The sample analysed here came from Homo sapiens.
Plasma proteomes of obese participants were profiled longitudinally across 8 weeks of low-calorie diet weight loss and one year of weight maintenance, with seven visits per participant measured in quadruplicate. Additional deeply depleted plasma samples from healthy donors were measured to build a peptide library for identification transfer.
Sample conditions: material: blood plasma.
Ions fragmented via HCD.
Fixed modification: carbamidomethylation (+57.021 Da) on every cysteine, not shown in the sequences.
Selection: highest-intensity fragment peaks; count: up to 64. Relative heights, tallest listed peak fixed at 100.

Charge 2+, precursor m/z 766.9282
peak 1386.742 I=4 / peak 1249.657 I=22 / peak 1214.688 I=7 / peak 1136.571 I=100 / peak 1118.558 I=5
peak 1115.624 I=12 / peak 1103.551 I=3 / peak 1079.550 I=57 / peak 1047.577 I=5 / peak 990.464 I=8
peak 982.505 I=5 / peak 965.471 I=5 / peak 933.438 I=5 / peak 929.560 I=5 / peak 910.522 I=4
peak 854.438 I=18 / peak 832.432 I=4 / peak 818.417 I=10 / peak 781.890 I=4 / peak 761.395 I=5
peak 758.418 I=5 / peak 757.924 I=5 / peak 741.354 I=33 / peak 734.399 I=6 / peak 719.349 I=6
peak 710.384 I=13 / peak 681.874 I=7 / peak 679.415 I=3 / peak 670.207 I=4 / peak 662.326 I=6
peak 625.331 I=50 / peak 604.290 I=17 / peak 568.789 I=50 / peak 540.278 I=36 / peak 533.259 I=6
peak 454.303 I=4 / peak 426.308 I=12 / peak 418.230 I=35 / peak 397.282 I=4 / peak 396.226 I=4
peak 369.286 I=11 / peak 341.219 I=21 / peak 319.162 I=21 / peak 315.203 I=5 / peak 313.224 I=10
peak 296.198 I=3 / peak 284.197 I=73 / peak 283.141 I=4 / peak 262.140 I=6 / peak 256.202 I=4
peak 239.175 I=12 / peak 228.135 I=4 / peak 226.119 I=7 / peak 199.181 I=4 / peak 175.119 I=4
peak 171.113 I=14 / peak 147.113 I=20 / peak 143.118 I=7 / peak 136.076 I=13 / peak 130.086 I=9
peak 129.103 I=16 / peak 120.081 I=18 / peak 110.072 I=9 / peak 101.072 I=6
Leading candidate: LGILGPQLHADVGDK [very high]
PTMs: none | Precursor error: +3.9 ppm | Species: Homo sapiens | Order not shown by the fragments: none
Explained peaks: 147.113 (y1); 262.140 (y2); 319.162 (y3); 418.230 (y4); 533.259 (y5); 604.290 (y6); 741.354 (y7); 854.438 (y8); 982.505 (y9); 1079.550 (y10); 540.278 (y10^2+); 1136.571 (y11); 568.789 (y11^2+); 1249.657 (y12); 625.331 (y12^2+); 681.874 (y13^2+); 710.384 (y14^2+); 171.113 (b2); 284.197 (b3); 397.282 (b4); 454.303 (b5); 679.415 (b7); 929.560 (b9); 1115.624 (b11); 1214.688 (b12); 1386.742 (b14); 129.103 (y1-18); 130.086 (y1-17); 965.471 (y9-17); 1118.558 (y11-18); 143.118 (a2); 256.202 (a3); 369.286 (a4); 426.308 (a5); 757.924 (parent-18^2+); 758.418 (parent-17^2+); 226.119 (int. PQ); 283.141 (int. GPQ); 341.219 (int. GILG); 396.226 (int. LGPQ); 662.326 (int. PQLHAD); 101.072 (Imm-Q); 110.072 (Imm-H)